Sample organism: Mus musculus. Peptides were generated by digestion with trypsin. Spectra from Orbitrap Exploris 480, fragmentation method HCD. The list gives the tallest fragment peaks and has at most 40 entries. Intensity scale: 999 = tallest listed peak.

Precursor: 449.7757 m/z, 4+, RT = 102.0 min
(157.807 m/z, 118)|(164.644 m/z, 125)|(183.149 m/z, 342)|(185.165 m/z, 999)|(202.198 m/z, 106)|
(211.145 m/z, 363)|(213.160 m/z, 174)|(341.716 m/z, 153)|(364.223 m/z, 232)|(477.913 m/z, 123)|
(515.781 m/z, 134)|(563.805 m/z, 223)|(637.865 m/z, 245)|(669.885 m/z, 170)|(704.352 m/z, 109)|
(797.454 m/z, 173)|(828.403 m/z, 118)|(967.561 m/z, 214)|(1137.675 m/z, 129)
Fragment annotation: 341.716 is y6^2; 797.454 is y7; 967.561 is y9; 1137.675 is y11; 637.865 is y12^2; 213.160 is b2; 669.885 is b13^2; 185.165 is a2; 183.149 is internal LP-28; 211.145 is internal LP
Top candidate: VLPIVHGLGIDSHLVVK - 90%
Mods: none; Elemental formula: C84H142N22O21; Precursor mass error: +0.9 ppm; Share of listed intensity explained: 70%; Cleavages seen: 7 of 16; Measured neutral mass: 1795.074 Da